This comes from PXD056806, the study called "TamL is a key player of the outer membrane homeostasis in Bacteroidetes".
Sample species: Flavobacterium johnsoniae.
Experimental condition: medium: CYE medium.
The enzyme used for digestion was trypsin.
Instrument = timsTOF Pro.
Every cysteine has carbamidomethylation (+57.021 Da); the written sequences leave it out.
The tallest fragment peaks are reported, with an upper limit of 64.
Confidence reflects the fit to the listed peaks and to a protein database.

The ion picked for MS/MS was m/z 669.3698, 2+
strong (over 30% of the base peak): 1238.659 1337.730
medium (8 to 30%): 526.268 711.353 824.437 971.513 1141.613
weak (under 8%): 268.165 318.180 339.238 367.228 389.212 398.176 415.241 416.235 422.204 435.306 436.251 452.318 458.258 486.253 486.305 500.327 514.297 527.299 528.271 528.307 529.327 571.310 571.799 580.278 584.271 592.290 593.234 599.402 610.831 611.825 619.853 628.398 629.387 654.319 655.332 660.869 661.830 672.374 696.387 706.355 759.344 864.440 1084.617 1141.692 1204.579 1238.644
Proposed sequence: VPGLFIGQHAGGGK
ID confidence: almost certain
Other candidates: none
PTMs: none
Molecular formula: C61H96N18O16
Bonds covered: 9 of 13
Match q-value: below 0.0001
Measured neutral mass: 1336.725 Da
Stretches of unproven order: G3-L4, G11-K14
Labelled peaks: y4 at 318.180, y5 at 389.212, y6 at 526.268, y7 at 654.319, y8 at 711.353, y9 at 824.437, y10 at 971.513, y10++ at 486.253, y12 at 1141.613, y12++ at 571.310, y13 at 1238.659, b4 at 367.228, b5 at 514.297, a4 at 339.238, a5 at 486.305, parent-NH3++ at 660.869, parent at 1337.730, int(PGL) at 268.165